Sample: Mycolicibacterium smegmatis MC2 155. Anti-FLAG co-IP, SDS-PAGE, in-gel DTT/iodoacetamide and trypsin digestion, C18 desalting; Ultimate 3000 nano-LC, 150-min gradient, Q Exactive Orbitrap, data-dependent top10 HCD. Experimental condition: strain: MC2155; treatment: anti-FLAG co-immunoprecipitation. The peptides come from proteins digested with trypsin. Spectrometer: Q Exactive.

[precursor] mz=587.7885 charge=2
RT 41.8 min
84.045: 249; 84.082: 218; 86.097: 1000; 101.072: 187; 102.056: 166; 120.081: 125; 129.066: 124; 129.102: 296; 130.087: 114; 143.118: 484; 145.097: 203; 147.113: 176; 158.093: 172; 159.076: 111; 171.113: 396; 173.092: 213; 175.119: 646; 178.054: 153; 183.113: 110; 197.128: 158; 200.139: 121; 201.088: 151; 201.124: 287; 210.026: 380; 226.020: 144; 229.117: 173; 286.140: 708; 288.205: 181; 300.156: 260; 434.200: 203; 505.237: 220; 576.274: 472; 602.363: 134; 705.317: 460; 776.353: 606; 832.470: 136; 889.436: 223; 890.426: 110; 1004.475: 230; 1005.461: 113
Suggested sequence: VADLAEAAGSDR
ID confidence: 99%
Close rivals: none
Calculated mass: 1173.5626 Da | Share of listed intensity explained: 70% | Cleavages seen: 8 of 11 | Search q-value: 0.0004 | Protein's organism: Mycolicibacterium smegmatis | Measured neutral mass: 1173.562 Da
Interpreted peaks:
- 175.12: y1 +R
- 434.20: y4 +GSD
- 505.24: y5 +A
- 576.27: y6 +A
- 705.32: y7 +E
- 776.35: y8 +A
- 889.44: y9 +L
- 171.11: b2 +VA
- 286.14: b3 +D
- 158.09: y1-17
- 143.12: a2
- 101.07: int. AG-28
- 129.07: int. AG
- 173.09: int. AE-28
- 201.09: int. AE
- 201.12: int. DL-28
- 229.12: int. DL
- 300.16: int. ADL
- 84.05: Imm-E-18
- 86.10: Imm-L/I
- 102.06: Imm-E